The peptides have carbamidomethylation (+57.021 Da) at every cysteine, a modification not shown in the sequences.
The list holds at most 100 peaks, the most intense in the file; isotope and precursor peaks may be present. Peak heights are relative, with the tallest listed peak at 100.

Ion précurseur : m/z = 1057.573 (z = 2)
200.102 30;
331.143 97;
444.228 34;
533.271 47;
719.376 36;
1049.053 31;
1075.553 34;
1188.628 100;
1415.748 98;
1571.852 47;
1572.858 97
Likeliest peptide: QAMLVGVNLLADAVSVTMGPK
Confidence: good, 90%
Could also be: nothing close
Modifications: none | Monoisotopic mass: 2113.1275 Da | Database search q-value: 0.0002 | Species: Caenorhabditis elegans | Neutral mass: 2113.131 Da | Order not fixed by the main ion series: Q1-A2, G6-V7, N8-L9, A11-V14, S15-V16, T17-K21
Interpreted peaks:
200.102	b2
331.143	b3
444.228	b4
533.271	y5
719.376	y7
1049.053	precursor-NH3(2+)
1075.553	y11
1188.628	y12
1415.748	y14
1571.852	y16

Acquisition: Material from Caenorhabditis elegans was analysed. Sample details: material: whole animals, neuronal proteins labelled by TurboID; genotype: pkc-1(nj3) loss of function; pan-neuronal TurboID; time: young adult; extract: streptavidin-enriched proteins, total peptides. The enzyme used for digestion was trypsin. Acquisition: HCD on Q Exactive HF.